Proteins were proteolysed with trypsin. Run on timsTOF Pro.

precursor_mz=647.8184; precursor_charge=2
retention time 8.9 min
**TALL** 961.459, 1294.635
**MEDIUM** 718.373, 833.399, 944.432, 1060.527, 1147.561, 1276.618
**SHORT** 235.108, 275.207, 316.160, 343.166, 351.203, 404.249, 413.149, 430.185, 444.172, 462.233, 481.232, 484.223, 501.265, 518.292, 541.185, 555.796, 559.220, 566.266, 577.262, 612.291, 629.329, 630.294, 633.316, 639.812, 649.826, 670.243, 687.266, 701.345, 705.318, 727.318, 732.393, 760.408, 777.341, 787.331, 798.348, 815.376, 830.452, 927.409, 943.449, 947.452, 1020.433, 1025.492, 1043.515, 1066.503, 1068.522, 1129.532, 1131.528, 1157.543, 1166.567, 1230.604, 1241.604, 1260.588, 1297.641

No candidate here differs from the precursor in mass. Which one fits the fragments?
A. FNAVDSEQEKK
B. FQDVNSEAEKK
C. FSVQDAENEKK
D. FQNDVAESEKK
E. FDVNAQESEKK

It is C, FSVQDAENEKK. The b and y ions that match come to 4 for A, 4 for B, 14 for C, 4 for D and 4 for E.

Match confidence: firm
Peak assignments: 275.207: y_2, 404.249: y_3, 518.292: y_4, 718.373: y_6, 833.399: y_7, 961.459: y_8, 481.232: y_8^2, 1060.527: y_9, 1147.561: y_10, 235.108: b_2, 462.233: b_4, 577.262: b_5, 777.341: b_7, 1020.433: b_9, 501.265: y_4-NH3, 629.329: y_5-H2O, 701.345: y_6-NH3, 943.449: y_8-H2O, 944.432: y_8-NH3, 630.294: b_6-H2O, 1294.635: precursor, 444.172: internal-QDAE